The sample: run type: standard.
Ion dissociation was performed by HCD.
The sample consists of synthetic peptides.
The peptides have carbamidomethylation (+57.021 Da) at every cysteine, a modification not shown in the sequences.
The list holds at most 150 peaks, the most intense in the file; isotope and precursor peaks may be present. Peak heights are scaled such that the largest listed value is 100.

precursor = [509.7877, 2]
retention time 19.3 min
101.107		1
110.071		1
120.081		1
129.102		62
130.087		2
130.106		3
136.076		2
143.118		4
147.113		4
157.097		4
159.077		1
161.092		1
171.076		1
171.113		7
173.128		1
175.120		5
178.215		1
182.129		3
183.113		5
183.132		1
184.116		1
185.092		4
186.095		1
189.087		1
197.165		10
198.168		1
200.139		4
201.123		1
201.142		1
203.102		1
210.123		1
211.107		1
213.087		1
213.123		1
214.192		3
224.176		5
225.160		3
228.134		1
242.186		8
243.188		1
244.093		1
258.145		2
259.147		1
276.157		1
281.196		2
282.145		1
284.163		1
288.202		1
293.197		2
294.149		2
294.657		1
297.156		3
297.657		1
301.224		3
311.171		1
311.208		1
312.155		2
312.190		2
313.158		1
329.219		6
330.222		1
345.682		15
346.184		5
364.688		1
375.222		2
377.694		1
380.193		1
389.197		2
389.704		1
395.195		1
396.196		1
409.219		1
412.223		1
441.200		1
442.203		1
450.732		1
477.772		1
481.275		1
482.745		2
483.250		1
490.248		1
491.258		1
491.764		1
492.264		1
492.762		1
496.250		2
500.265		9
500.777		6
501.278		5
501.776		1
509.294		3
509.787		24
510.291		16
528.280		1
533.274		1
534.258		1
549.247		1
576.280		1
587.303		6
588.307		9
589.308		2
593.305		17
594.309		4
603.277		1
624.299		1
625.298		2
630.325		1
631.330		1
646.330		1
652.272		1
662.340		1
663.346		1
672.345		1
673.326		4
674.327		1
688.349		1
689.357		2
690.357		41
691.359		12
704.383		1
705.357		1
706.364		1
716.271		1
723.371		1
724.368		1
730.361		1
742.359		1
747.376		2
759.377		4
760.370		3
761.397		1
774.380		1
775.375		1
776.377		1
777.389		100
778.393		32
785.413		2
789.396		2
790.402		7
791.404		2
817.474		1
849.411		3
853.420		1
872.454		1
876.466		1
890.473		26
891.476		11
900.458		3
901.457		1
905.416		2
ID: KISPPSYAR - 0.99
PTMs: none; Calculated mass: 1017.5607 Da; Error: +0.1 ppm; Neutral mass: 1017.561 Da; Residues whose order the peaks leave open: Y7-A8
Fragment ions: y7 (777.39); y6 (690.36); y7 M+1 (778.39); y8 (890.47); prec^2+ (509.79); y5 (593.31); prec^2+ M+1 (510.29); y6^2+ (345.68); y6 M+1 (691.36); y8 M+1 (891.48); b2 (242.19); b3 (329.22); prec-H2O^2+ (500.78); y1 (175.12); internal IS-H2O (183.11); prec-H2O^2+ M+1 (501.28); y6^2+ M+1 (346.18); b2-H2O (224.18); y5 M+1 (594.31); internal SP (185.09); internal SP-CO (157.10); y6-NH3 (673.33); y7-H2O (759.38); y5^2+ (297.16); y7-NH3 (760.37); b2-NH3 (225.16); a3 (301.22); a2 (214.19); y7^2+ (389.20); y4 (496.25); b3-NH3 (312.19); Y immonium (136.08); b3-H2O (311.21); internal IS-H2O M+1 (184.12); a1 (101.11); internal IS (201.12); prec-H2O^2+ M+2 (501.78); internal IS-CO (173.13); y5-NH3 (576.28); y3 (409.22); y6-H2O (672.35); b3 M+1 (330.22); internal SPP (282.15); b2 M+1 (243.19); y7-H2O^2+ (380.19); y5^2+ M+1 (297.66); y6-NH3 M+1 (674.33); internal SP M+1 (186.10)
Probable second peptide in the scan: QVTTPDVEK/2 at m/z 508.77, with y1 (147.11); b2 (228.13); y2 (276.16); y3 (375.22); y4 (490.25); y5 (587.30); y6 (688.35); y7 (789.40)